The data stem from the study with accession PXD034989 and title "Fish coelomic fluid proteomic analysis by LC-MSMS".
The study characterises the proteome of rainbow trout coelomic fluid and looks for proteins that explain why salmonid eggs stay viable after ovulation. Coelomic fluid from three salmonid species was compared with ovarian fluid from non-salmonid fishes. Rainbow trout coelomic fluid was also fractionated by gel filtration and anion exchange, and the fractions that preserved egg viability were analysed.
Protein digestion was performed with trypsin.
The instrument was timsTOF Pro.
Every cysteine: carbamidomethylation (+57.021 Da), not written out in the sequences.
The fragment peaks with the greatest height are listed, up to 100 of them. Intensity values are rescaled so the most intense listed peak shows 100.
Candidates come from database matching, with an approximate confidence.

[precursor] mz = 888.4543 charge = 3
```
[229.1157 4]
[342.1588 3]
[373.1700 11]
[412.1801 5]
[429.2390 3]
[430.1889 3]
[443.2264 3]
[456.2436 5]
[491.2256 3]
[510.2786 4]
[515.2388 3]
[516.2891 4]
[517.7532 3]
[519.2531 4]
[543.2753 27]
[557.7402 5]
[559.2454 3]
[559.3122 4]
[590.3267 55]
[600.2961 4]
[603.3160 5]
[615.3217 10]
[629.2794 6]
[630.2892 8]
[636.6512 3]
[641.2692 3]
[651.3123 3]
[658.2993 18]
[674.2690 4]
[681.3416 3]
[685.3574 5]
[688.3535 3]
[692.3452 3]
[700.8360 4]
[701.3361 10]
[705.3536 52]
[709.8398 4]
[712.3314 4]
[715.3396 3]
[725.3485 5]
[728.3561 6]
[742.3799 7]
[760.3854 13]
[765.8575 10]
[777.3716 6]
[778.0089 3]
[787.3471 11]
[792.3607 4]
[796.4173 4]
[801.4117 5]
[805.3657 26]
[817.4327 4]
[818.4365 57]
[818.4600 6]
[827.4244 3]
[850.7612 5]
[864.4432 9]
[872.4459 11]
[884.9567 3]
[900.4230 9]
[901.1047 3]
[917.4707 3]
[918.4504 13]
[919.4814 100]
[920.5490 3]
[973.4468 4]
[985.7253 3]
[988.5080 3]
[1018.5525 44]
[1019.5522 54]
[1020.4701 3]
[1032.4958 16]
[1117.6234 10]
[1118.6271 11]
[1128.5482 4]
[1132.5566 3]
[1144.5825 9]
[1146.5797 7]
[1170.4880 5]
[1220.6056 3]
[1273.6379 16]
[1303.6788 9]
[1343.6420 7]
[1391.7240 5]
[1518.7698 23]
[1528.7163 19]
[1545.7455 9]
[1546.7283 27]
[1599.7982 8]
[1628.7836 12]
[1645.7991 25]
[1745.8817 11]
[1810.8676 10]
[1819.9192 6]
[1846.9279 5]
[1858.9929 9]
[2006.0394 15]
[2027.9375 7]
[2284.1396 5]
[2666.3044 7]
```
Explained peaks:
590.3267: y5
705.3536: y6 +D
818.4365: y7 +L
919.4814: y8 +T
1018.5525: y9 +V
1117.6234: y10 +V
559.3122: y10²⁺
1303.6788: y12 +GE
1518.7698: y14 +QS
1745.8817: y16 +NL
1858.9929: y17 +L
2006.0394: y18 +F
229.1157: b2 +DL
430.1889: b4 +SN
543.2753: b5 +L
658.2993: b6 +D
805.3657: b7 +F
918.4504: b8 +L
1032.4958: b9 +N
1273.6379: b11 +LQ
1546.7283: b14 +SGE
1645.7991: b15 +V
801.4117: y7-NH3
615.3217: y11-NH3²⁺
864.4432: y16-H2O²⁺
412.1801: b4-H2O
641.2692: b6-NH3
787.3471: b7-H2O
1128.5482: b10-NH3
1343.6420: b12-NH3
1528.7163: b14-H2O
1628.7836: b15-NH3
777.3716: a7
373.1700: int. SGEV
1019.5522: y9 13C
1118.6271: y10 13C
Match: DLSNLDFLNLQSGEVVTLDPQAFK - very high
Modified residues: none
Theoretical neutral mass: 2662.3490 Da
Mass error: -3.0 ppm
Cleavages seen: 16 of 23
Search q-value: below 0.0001
Protein: Insulin like growth factor binding protein acid labile subunit (igfals, A0A8C9WZS8)
Position in protein: 90-113